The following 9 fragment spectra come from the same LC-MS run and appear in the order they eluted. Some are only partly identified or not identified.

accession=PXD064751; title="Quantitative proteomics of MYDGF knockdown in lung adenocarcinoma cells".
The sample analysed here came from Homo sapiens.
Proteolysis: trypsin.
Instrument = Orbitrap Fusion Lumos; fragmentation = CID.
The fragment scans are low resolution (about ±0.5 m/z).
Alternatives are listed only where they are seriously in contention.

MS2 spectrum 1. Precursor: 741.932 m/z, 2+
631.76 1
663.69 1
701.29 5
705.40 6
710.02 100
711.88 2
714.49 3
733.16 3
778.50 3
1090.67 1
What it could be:
- (+229.16)-VFNDM(+15.99)K(+229.16)VR | very likely, 90%
Molecular formula: C60[13C]8H113N15[15N]2O17S
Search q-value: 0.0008
Observed mass: 1481.849 Da
Residues whose order the peaks leave open: V1-D4, M5-R8
Matched peaks:
y4	778.50
b4	705.40
prec-H2O^2	733.16

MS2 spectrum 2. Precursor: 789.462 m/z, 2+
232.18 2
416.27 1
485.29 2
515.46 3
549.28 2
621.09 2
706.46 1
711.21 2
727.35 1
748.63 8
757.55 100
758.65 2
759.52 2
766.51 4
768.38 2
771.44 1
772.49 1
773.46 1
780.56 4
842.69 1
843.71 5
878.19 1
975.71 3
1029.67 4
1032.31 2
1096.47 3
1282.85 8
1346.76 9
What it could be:
- (+229.16)-GM(+15.99)DK(+229.16)LIVDGR | toss-up, 60%
Observed mass: 1576.909 Da
Matched peaks:
y2	232.18
y7	1029.67
y7^2	515.46
b3	549.28
b8	1346.76
b2-H2O	416.27
prec-H2O^2	780.56

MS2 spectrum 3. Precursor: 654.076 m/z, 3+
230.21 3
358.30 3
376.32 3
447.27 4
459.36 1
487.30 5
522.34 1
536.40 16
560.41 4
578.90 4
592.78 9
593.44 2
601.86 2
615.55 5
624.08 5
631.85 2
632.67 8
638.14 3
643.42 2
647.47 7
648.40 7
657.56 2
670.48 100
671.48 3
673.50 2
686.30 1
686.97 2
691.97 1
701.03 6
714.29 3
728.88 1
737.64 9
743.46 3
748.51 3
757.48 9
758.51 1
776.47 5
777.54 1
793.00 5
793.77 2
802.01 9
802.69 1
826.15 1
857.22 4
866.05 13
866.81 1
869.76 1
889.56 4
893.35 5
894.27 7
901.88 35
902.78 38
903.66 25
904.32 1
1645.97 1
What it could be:
- (+229.16)-QEQVK(+229.16)IESLAK(+229.16) | near certain, 99%
Molecular formula: C79[13C]12H157N18[15N]3O25
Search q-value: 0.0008
Observed mass: 1959.206 Da
Residues whose order the peaks leave open: none
Matched peaks:
y1	376.32
y2	447.27
y3	560.41
y4	647.47
y5	776.47
y6	889.56
y7^2	624.08
y8^2	673.50
y9^2	737.64
y10^2	802.01
b2	487.30
b4	714.29
b5^2	536.40
b6^2	592.78
b8^2	701.03
b9^2	757.48
b9-H2O^2	748.51
y5 iso1	777.54

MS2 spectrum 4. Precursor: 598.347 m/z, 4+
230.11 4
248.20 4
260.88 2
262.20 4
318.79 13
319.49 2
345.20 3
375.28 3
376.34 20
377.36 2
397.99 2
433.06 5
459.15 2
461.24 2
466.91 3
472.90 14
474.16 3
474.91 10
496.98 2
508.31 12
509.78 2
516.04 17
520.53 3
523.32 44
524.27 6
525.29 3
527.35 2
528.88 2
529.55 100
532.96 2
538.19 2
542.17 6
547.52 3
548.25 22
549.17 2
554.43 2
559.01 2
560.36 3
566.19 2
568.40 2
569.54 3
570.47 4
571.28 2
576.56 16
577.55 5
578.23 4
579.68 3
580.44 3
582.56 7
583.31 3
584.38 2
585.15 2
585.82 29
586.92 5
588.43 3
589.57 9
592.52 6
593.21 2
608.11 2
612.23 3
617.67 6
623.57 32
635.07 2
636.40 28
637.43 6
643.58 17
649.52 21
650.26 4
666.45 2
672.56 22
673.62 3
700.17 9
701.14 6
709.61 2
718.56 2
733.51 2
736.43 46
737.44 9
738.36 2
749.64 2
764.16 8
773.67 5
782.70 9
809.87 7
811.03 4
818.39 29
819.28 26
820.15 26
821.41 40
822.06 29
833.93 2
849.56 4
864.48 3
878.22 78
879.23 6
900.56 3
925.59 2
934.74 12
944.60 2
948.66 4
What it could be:
- (+229.16)-AEK(+229.16)ENPGLTQDIIM(+15.99)K(+229.16) | near certain, 99%
Molecular formula: C96[13C]12H183N22[15N]3O32S
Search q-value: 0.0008
Observed mass: 2389.359 Da
Residues whose order the peaks leave open: A1-N5, P6-L8
Matched peaks:
y1	376.34
y2	523.32
y3	636.40
y3^2	318.79
y5	864.48
b5^2	516.04
b8^2	649.52
b9^2	700.17
b10^2	764.16
b11^2	821.41
b12^2	878.22
b13^2	934.74
y1 iso1	377.36
y2 iso1	524.27
y3 iso1	637.43

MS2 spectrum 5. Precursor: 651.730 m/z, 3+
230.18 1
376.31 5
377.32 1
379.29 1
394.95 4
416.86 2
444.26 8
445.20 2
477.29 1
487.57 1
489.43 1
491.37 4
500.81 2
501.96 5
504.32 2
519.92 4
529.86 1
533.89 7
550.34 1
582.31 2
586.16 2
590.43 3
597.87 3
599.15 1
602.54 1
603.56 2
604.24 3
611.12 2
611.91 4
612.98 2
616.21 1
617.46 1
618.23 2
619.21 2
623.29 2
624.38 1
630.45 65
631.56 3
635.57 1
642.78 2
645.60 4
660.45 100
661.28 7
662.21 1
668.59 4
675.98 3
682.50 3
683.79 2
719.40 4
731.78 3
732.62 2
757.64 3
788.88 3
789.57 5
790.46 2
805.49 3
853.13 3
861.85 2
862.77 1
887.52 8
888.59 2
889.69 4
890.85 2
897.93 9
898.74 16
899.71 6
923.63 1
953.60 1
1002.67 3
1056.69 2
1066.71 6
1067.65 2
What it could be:
- (+229.16)-LRM(+15.99)PPLIPAEVDK(+229.16) | very likely, 90%
Molecular formula: C83[13C]8H155N19[15N]2O23S
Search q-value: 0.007
Observed mass: 1952.168 Da
Residues whose order the peaks leave open: L1-I7, P8-E10
Matched peaks:
y1	376.31
y2	491.37
y3	590.43
y6	887.52
y6^2	444.26
b7	1066.71
b7^2	533.89
b10^2	682.50
b12^2	789.57
y1 iso1	377.32
y6 iso1	888.59
b7 iso1	1067.65

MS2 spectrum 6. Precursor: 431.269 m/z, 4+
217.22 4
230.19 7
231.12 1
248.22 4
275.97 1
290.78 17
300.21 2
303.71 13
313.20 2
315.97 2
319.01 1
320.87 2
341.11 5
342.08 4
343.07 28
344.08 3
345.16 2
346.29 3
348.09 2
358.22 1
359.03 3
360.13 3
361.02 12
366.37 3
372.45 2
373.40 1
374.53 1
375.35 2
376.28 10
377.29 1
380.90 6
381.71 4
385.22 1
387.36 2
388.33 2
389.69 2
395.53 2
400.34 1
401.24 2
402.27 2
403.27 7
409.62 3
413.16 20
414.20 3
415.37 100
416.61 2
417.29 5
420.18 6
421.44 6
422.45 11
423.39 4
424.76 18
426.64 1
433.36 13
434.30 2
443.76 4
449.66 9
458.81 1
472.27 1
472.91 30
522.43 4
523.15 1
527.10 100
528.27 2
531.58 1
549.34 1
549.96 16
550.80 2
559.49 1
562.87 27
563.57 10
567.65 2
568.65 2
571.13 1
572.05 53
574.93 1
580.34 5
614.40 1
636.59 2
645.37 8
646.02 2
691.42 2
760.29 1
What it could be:
- (+229.16)-RFVNVVPTFGK(+229.16) | near certain, 98%
Molecular formula: C76[13C]8H134N18[15N]2O18
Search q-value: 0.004
Observed mass: 1721.047 Da
Residues whose order the peaks leave open: R1-V6, P7-T8
Matched peaks:
y1	376.28
y2	433.36
y3	580.34
y3^2	290.78
y5^2	389.69
b6^2	472.91
b8^2	572.05
b9^2	645.37
y2-H2O	415.37
b8-H2O^2	562.87
y1 iso1	377.29
y2 iso1	434.30

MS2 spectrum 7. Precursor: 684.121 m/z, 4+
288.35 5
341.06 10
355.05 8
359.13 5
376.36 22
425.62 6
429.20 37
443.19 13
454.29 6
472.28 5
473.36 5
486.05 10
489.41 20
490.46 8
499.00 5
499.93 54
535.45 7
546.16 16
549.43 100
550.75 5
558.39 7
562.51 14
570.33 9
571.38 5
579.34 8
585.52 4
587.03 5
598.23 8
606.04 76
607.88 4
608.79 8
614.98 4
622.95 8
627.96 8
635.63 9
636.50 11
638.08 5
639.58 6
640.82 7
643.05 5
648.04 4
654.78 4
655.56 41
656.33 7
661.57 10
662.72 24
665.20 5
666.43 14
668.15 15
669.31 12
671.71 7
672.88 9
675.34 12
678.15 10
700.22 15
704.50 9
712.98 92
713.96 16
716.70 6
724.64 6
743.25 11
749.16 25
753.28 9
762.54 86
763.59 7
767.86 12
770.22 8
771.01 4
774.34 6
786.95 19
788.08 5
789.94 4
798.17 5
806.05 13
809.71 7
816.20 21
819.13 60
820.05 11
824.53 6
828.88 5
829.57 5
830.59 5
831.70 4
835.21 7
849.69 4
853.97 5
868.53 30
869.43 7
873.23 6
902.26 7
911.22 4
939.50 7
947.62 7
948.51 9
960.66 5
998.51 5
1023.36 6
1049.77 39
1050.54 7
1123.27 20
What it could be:
- (+229.16)-HM(+15.99)IEEIVLVDDASERDFLK(+229.16) | near certain, 99%
Molecular formula: C115[13C]8H199N27[15N]2O38S
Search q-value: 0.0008
Observed mass: 2732.455 Da
Residues whose order the peaks leave open: H1-E5, V9-A12, S13-D16
Matched peaks:
y1	376.36
y2	489.41
y3	636.50
y7^2	562.51
y11^2	762.54
y12^2	819.13
y13^2	868.53
b5^2	443.19
b6	998.51
b6^2	499.93
b7^2	549.43
b8^2	606.04
b12^2	806.05
b16^2	1049.77
b16^3	700.22
b17^2	1123.27
b18^3	786.95
y9^2 or b9^2	655.56
y10^2 or b10^2	712.98
y2 iso1	490.46

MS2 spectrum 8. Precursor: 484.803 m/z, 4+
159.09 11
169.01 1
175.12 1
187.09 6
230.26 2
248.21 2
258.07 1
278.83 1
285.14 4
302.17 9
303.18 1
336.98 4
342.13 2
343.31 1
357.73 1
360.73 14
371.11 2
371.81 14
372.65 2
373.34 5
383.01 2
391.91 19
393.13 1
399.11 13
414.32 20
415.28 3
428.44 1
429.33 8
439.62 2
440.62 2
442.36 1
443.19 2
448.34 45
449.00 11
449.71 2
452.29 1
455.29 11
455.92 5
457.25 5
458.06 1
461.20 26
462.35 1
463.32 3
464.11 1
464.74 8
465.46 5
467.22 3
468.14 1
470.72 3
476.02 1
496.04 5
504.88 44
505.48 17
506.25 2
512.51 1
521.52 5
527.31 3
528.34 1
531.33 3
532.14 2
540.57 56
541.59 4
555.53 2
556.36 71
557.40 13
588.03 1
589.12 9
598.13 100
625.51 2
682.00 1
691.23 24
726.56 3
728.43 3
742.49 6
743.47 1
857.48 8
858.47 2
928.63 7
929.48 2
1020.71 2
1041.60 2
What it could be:
- (+229.16)-LAAAWDALIVRPVRR | near certain, 99%
Molecular formula: C86[13C]4H151N26[15N]O20
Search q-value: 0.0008
Observed mass: 1935.183 Da
Residues whose order the peaks leave open: L1-A2, V10-R11, P12-R15
Matched peaks:
y4	527.31
y6^2	391.91
y7^2	448.34
y8^2	504.88
y9^2	540.57
y9^3	360.73
y10^2	598.13
y10^3	399.11
y11^2	691.23
y11^3	461.20
y12^2	726.56
b2	414.32
b4	556.36
b5	742.49
b5^2	371.81
b6	857.48
b7	928.63
b7^2	464.74
b8^2	521.52
y10-H2O^2	589.12
b7-H2O^2	455.92
W immonium	159.09
b2 iso1	415.28
b4 iso1	557.40
b5 iso1	743.47
b6 iso1	858.47
b7 iso1	929.48

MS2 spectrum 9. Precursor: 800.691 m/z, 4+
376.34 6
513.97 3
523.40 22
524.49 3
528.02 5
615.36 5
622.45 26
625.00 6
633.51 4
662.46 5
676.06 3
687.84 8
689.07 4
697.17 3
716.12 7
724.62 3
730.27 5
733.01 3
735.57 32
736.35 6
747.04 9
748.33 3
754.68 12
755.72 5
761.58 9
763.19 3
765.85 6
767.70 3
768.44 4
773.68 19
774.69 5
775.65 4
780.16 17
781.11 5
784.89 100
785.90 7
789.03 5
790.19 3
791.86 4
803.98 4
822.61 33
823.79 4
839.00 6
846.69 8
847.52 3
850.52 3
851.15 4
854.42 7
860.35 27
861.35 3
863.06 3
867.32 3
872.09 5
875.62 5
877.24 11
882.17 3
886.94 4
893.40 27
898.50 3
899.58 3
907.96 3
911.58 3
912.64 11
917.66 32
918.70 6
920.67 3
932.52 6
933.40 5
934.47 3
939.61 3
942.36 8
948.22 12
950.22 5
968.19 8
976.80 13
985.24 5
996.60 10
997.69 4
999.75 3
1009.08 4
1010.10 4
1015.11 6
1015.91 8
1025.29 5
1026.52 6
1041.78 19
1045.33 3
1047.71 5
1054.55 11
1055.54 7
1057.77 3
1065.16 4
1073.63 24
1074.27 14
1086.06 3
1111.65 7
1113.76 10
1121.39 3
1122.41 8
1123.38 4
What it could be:
- (+229.16)-FWVLAAHPNLNLFAAGHDGGM(+15.99)IVFK(+229.16) | near certain, 99%
Molecular formula: C146[13C]8H229N35[15N]2O35S
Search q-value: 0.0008
Observed mass: 3198.735 Da
Residues whose order the peaks leave open: F1-V3, L4-A6, P8-N9, L10-N11, L12-F13
Matched peaks:
y1	376.34
y2	523.40
y3	622.45
y4	735.57
y6	939.61
y7	996.60
y8	1111.65
y16^2	968.19
y18^2	1073.63
b3	662.46
b6	917.66
b7	1054.55
b11^2	747.04
b13^2	877.24
b14^2	912.64
b15^2	948.22
b16^2	976.80
b19^3	754.68
b20^3	773.68
b21^3	822.61
b22^3	860.35
b23^3	893.40
y2 iso1	524.49
b6 iso1	918.70
y7 iso1	997.69
b7 iso1	1055.54